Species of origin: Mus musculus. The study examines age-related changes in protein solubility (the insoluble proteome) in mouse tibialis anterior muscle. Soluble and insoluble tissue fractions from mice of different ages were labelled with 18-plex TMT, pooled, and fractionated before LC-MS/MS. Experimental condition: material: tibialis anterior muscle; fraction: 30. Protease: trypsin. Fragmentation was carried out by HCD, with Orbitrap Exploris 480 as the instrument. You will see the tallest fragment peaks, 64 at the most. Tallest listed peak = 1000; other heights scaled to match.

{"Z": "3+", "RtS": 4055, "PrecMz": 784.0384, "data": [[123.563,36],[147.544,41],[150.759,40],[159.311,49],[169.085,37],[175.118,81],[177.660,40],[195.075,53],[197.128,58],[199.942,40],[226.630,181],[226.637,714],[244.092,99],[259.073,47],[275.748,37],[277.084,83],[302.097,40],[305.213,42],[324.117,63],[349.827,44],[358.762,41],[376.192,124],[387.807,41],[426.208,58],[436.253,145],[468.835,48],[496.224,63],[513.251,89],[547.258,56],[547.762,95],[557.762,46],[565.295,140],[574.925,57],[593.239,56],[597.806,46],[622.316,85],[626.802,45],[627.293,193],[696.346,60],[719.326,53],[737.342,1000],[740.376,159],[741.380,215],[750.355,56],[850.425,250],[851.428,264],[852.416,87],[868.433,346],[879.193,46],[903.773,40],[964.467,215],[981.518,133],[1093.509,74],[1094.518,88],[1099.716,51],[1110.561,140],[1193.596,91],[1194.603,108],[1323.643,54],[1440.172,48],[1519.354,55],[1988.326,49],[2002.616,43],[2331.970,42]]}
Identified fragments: y1 +R (175.118), y3 +SN (376.192), y4 +H (513.251), y5 +N (627.293), y6 +L (740.376), y7 +Q (868.433), y8 +I (981.518), y9 +E (1110.561), b1 +(tmtpro)-M (436.253), b2 +E (565.295), b3 +G (622.316), b4 +D (737.342), b5 +L (850.425), b6 +N (964.467), b7 +E (1093.509), y4-NH3 (496.224), y7-NH3++ (426.208), y10-CH4SO (1193.596), b4-H2O (719.326), int. NE (244.092), int. EM(ox)-H2O (259.073), int. EM(ox) (277.084), int. EGD (302.097), intact tag (305.213), b5 isotope (851.428), b7 isotope (1094.518), y10-CH4SO isotope (1194.603)
Call: (tmtpro)-MEGDLNEM(ox)EIQLNHSNR
Confidence: 0.99
Other candidates: n/a
Calculated monoisotopic mass: 2349.1014 Da | Precursor error: -3.4 ppm | Intensity explained: 60% | Backbone bonds with an ion: 15 of 16 | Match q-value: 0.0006 | Neutral mass: 2349.093 Da